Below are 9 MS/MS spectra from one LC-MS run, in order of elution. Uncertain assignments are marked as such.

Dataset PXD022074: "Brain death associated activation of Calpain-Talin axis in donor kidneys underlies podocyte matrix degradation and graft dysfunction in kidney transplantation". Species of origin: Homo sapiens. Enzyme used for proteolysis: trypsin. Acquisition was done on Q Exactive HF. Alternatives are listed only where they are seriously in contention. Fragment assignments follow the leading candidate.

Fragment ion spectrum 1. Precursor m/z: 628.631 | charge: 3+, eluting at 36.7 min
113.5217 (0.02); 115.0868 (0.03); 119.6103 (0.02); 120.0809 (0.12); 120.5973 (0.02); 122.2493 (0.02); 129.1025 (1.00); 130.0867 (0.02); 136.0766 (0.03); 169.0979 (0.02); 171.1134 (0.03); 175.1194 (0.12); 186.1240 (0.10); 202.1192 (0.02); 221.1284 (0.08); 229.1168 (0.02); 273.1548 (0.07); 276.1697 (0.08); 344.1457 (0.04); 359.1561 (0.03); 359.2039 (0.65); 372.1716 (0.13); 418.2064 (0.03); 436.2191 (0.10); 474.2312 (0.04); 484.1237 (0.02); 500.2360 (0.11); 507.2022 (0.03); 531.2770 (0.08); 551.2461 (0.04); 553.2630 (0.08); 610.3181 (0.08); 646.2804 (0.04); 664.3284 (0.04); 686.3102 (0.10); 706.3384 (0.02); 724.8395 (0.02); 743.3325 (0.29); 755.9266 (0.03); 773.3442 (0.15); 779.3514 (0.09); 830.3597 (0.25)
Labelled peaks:
- F immonium, 120.0809
- Y immonium, 136.0766
- y1, 175.1194
- int. GK, 186.1240
- int. DL, 229.1168
- b3, 273.1548
- int. FK, 276.1697
- int. DLD, 344.1457
- y3, 359.2039
- y6++, 372.1716
- b4-H2O, 418.2064
- b4, 436.2191
- y4, 474.2312
- b5, 551.2461
- y9++, 553.2630
- y5, 646.2804
- b6, 664.3284
- y12++, 724.8395
- y6, 743.3325
- b7, 779.3514
- y7, 830.3597
Candidates: {"SGKYDLDFKSPD(cam)DPSR": "medium"}

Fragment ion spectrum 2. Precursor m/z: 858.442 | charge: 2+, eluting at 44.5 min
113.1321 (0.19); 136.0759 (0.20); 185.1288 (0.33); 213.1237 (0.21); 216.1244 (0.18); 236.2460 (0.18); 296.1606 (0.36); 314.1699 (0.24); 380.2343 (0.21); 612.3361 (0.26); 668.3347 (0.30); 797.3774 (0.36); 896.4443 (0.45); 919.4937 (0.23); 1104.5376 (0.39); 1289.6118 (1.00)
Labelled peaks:
- Y immonium, 136.0759
- a2, 185.1288
- b2, 213.1237
- b3-H2O, 296.1606
- b3, 314.1699
- b6, 612.3361
- y6, 668.3347
- y7, 797.3774
- y8, 896.4443
- b9, 919.4937
- y10, 1104.5376
- y12, 1289.6118
Candidates: {"(ac)-GITINAAHVEYSTAAR": "low"}

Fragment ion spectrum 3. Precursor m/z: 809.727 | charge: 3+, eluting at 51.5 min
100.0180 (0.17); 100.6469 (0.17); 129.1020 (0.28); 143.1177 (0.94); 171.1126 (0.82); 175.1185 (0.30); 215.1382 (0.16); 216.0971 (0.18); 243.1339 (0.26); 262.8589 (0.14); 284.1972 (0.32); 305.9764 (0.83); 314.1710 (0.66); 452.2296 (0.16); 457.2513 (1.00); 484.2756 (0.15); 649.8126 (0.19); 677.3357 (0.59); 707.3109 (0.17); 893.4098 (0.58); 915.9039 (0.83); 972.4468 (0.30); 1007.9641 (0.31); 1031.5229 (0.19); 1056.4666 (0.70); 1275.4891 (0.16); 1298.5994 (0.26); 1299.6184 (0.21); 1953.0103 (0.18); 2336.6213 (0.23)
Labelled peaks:
- a2, 143.1177
- b2, 171.1126
- y1, 175.1185
- int. LE-CO, 215.1382
- int. LE, 243.1339
- b3, 284.1972
- int. LEA, 314.1710
- y4, 457.2513
- b5, 484.2756
- y11++, 649.8126
- y6, 677.3357
- y8, 893.4098
- y16++, 915.9039
- y17++, 972.4468
- y18++, 1007.9641
- y9, 1056.4666
- y11, 1298.5994
Candidates: {"AVLEALGSC(cam)LN(deam)NKYSEGYPGQR": "fairly high"}
Bonds covered: 11 of 21
Residues whose order the peaks leave open: A1-V2, G7-N11, N12-K13, S15-E16, G17-Y18, P19-Q21

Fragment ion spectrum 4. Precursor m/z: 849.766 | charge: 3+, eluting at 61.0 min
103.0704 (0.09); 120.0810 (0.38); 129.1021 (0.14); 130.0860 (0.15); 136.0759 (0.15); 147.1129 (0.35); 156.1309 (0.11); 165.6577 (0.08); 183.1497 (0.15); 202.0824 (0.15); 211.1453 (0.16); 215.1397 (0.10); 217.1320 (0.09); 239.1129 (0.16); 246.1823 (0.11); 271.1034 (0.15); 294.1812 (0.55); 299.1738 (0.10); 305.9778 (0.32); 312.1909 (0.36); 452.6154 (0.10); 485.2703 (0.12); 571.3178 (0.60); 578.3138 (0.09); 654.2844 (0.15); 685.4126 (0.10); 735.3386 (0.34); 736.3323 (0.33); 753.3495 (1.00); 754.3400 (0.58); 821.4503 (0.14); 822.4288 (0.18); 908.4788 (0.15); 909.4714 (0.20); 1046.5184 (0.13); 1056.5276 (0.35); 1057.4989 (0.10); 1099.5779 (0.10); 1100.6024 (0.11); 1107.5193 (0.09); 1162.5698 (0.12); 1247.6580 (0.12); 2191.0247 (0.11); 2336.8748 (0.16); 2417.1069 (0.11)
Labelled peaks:
- F immonium, 120.0810
- y1-H2O, 129.1021
- y1-NH3, 130.0860
- Y immonium, 136.0759
- y1, 147.1129
- int. PL-CO, 183.1497
- int. PL, 211.1453
- int. LT, 215.1397
- b2, 239.1129
- y2, 246.1823
- int. PLT-H2O, 294.1812
- int. PLT, 312.1909
- y4-H2O, 485.2703
- b6, 654.2844
- b7-H2O, 735.3386
- b7-NH3, 736.3323
- b7, 753.3495
- y7, 822.4288
- y8, 909.4714
- b10-H2O, 1046.5184
- y9, 1056.5276
Candidates: {"THTQDAVPLTLGQEFSGYVQQ(deam)VK": "low", "THTQDAVPLTLGQEFSGYVQ(deam)QVK": "very low", "THTQDAVPLTLGQEFSGYVQQVK as its M+1 isotope": "very low"}

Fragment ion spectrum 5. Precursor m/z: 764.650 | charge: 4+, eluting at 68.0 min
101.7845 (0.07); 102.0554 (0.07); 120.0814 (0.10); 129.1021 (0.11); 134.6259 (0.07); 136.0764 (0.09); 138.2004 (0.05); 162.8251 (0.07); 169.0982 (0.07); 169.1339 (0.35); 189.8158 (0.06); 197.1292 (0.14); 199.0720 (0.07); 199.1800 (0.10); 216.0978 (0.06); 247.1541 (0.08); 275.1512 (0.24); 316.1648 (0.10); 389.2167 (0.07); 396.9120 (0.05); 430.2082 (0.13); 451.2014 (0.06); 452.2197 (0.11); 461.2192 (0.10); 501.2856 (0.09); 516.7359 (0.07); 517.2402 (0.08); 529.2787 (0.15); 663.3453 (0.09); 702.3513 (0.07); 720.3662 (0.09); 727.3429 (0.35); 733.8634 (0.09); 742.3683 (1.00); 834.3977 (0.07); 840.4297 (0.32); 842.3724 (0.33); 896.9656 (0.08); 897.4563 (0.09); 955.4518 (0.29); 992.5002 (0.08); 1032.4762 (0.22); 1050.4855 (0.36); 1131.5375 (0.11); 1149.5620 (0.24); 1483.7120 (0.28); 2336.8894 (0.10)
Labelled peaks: no assignments
Candidates: unidentified

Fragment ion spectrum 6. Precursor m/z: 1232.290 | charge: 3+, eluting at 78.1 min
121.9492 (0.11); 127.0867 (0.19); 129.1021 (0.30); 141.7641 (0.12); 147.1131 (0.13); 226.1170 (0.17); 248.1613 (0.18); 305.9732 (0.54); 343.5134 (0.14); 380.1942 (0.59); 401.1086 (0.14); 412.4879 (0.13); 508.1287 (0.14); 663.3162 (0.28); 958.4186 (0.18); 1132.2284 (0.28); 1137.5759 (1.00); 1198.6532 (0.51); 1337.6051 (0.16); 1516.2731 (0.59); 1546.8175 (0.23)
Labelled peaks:
- a2, 127.0867
- y1-H2O, 129.1021
- y1, 147.1131
- y2, 248.1613
- int. PGPQ, 380.1942
- b7, 663.3162
- y32+++, 1137.5759
- y11, 1198.6532
- y28++, 1516.2731
- y14, 1546.8175
Candidates: {"GPEPGPQPTMEGDVLDTLEALGYKGPLLEEQALTK as its M+1 isotope": "low"}

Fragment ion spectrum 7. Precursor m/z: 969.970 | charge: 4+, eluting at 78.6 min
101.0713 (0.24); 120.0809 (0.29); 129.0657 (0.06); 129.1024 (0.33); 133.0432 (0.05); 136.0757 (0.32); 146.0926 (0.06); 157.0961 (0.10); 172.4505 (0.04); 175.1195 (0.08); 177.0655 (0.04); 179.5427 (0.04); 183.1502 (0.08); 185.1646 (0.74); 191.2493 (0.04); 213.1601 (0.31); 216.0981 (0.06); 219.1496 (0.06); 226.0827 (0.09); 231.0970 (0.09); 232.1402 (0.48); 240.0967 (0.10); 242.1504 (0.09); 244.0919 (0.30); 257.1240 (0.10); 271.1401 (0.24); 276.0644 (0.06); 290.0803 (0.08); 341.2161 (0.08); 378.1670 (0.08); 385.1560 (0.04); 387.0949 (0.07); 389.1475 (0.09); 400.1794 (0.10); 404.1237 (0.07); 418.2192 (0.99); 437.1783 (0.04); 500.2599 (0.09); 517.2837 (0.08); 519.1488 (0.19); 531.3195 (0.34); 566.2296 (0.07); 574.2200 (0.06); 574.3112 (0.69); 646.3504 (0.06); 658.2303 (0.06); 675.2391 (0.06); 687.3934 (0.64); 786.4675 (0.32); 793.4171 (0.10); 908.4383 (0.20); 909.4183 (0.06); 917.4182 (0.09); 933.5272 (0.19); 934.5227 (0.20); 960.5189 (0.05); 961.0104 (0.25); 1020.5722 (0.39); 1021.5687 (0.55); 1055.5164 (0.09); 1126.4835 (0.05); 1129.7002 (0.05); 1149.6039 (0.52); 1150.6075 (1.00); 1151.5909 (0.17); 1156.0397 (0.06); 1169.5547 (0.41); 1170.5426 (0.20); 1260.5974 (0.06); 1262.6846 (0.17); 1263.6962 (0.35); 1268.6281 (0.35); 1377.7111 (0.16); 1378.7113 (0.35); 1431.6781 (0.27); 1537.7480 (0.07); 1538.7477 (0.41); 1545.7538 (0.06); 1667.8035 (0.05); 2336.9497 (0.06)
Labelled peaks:
- Q immonium, 101.0713
- F immonium, 120.0809
- y1-H2O, 129.1024
- C(cam) immonium, 133.0432
- Y immonium, 136.0757
- a2, 185.1646
- b2, 213.1601
- int. DGA, 244.0919
- int. GAQ, 257.1240
- b3, 341.2161
- int. TEF, 378.1670
- int. VEC(cam), 389.1475
- y5, 531.3195
- y6, 646.3504
- y7, 793.4171
- y8, 908.4383
- y15++, 917.4182
- y9, 1055.5164
- y10, 1169.5547
- y21++, 1260.5974
- y11, 1268.6281
- y12, 1431.6781
Candidates: {"VIQQESYTYKDPITEFVEC(cam)LYVNFDFDGAQKK as its M+2 isotope": "medium", "VIQQ(deam)ESYTYKDPITEFVEC(cam)LYVNFDFDGAQKK as its M+1 isotope": "very low"}

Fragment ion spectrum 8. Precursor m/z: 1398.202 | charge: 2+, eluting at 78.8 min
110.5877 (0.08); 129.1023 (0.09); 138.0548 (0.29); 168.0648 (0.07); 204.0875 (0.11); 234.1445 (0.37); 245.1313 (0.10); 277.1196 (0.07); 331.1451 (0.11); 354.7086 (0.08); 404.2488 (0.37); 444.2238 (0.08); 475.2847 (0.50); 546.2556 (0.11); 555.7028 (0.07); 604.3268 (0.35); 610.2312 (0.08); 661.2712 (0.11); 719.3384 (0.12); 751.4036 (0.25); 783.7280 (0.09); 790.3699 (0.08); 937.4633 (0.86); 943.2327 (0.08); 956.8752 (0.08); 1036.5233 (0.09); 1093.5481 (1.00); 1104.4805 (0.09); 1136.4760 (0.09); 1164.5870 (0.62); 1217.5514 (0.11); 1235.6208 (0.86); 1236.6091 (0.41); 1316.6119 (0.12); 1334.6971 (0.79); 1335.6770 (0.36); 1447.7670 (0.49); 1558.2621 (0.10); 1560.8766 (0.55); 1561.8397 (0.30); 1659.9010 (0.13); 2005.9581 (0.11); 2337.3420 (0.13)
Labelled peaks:
- y1-H2O, 129.1023
- y2, 234.1445
- b2, 245.1313
- int. EF, 277.1196
- int. C(cam)AV, 331.1451
- y4, 404.2488
- int. C(cam)AVL, 444.2238
- y5, 475.2847
- y6, 604.3268
- b7, 719.3384
- y7, 751.4036
- b8, 790.3699
- y9, 937.4633
- y10, 1036.5233
- y11, 1093.5481
- b11, 1136.4760
- y12, 1164.5870
- y13, 1235.6208
- y14, 1334.6971
- y15, 1447.7670
- y16, 1560.8766
- y17, 1659.9010
Candidates: {"MITGTSQADC(cam)AVLIVAAGVGEFEAGISK": "high"}
Bonds covered: 17 of 27
Residues whose order the peaks leave open: M1-I2, T3-Q7, D9-A11, G20-E21, G25-I26, S27-K28

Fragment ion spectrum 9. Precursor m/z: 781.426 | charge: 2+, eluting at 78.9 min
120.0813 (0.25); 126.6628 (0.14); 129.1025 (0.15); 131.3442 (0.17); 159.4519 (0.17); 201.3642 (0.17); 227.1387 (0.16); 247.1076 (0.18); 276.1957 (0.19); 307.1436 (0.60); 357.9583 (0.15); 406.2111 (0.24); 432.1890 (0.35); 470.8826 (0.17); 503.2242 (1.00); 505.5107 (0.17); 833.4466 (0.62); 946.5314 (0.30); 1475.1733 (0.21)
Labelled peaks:
- F immonium, 120.0813
- y1-H2O, 129.1025
- b2, 247.1076
- y2, 307.1436
- y3, 406.2111
- b4, 432.1890
- b5, 503.2242
- y8, 833.4466
- y9, 946.5314
Candidates: {"(ac)-FGANAILGVSLAVC(cam)K": "fairly high"}
Bonds covered: 7 of 14
Residues whose order the peaks leave open: F1-G2, A3-N4, G8-A12, C14-K15